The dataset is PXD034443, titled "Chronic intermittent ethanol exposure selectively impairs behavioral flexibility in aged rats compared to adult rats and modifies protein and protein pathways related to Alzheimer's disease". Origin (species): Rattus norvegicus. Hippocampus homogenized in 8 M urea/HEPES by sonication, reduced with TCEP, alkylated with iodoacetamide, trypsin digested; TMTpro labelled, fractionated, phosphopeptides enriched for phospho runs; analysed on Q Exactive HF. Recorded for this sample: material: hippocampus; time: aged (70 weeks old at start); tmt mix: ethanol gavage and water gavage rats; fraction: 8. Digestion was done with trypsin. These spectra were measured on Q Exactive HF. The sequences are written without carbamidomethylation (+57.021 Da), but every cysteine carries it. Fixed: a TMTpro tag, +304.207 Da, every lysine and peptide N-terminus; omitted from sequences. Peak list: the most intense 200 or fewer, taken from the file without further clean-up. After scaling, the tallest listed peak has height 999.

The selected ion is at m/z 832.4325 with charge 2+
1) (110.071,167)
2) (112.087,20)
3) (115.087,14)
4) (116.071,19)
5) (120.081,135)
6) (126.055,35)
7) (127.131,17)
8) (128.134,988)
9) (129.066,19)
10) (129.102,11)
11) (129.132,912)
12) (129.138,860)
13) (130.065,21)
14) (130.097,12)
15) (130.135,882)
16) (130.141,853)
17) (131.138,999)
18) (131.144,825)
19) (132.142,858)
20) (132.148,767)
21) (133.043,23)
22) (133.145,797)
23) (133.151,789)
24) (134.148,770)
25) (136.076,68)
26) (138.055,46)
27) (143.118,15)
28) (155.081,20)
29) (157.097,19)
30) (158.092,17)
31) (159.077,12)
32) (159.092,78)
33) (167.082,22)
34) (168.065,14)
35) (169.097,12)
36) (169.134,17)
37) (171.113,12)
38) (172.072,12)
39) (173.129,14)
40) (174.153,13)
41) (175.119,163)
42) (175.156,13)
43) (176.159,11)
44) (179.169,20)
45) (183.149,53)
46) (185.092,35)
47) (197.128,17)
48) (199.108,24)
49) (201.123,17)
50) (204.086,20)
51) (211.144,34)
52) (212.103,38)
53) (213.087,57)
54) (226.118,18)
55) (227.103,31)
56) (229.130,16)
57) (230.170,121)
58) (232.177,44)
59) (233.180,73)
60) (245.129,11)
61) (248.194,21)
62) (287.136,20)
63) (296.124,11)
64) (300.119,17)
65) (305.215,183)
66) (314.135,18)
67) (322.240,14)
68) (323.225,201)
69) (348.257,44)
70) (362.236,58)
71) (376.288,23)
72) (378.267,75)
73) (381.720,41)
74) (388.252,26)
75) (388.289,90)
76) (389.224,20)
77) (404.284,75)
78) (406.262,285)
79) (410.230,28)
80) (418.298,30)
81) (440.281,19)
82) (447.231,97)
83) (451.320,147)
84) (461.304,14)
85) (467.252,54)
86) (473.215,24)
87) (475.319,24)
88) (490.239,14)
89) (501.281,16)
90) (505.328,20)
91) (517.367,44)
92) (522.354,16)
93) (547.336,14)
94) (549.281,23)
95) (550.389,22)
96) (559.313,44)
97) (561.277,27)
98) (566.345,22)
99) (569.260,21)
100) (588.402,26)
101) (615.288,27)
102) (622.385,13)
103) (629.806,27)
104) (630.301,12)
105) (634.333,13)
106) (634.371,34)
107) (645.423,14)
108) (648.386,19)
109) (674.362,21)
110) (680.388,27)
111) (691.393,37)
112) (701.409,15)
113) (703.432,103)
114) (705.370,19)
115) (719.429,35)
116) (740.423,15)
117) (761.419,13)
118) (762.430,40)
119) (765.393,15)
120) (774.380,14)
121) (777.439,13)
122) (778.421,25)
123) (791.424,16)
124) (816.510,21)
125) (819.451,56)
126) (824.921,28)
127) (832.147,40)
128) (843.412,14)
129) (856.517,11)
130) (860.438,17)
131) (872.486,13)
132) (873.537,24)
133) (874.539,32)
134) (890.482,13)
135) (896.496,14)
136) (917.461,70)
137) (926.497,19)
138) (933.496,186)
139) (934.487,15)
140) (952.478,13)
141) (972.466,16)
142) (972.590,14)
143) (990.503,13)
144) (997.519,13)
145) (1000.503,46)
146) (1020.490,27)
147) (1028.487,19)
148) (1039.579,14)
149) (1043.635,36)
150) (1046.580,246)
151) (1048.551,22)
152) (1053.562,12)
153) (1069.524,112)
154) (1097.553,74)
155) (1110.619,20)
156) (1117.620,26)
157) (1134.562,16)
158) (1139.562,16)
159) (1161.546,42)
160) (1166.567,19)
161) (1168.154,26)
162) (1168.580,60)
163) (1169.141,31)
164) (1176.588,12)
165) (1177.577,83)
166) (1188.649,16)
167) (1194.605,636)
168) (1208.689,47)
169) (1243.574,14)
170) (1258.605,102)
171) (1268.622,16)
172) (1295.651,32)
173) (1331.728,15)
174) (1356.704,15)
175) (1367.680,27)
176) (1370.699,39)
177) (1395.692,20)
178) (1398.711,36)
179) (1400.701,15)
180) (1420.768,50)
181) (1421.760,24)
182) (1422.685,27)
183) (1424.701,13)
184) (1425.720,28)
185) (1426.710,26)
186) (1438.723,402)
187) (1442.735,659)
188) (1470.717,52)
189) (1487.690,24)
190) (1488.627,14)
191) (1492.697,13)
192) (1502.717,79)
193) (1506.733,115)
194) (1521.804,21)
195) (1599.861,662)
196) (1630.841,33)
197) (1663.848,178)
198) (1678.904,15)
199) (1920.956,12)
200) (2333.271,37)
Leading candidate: TPPM(ox)GWLAWER
How sure: 90%
Runners-up: none close
Modifications: oxidation on M4
Mass error: -0.5 ppm
Explained intensity: 64%
Cleavages seen: 8 of 10
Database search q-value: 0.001
Protein's organism: Rattus norvegicus
Precursor neutral mass: 1662.850 Da
Order taken from the database: P3-M4, W9-E10
Peak identities: {"112.087": "Imm-R-NH3", "127.131": "reporter ion", "128.134": "reporter ion", "129.132": "reporter ion", "129.138": "reporter ion", "130.135": "reporter ion", "130.141": "reporter ion", "131.138": "reporter ion", "131.144": "reporter ion", "132.142": "reporter ion", "132.148": "reporter ion", "133.145": "reporter ion", "133.151": "reporter ion", "134.148": "reporter ion", "158.092": "y1-NH3", "159.092": "Imm-W", "175.119": "y1", "287.136": "y2-NH3", "305.215": "cleaved tag", "378.267": "a1", "406.262": "b1", "473.215": "y3-NH3", "475.319": "a2", "490.239": "y3", "561.277": "y4", "629.806": "y10 2+", "674.362": "y5", "740.423": "b5-CH4SO", "843.412": "y6-NH3", "860.438": "y6", "917.461": "y7", "990.503": "b6", "1000.503": "y8-CH4SO", "1097.553": "y9-CH4SO", "1110.619": "b8-CH4SO", "1161.546": "y9", "1194.605": "y10-CH4SO", "1258.605": "y10", "1663.848": "precursor"}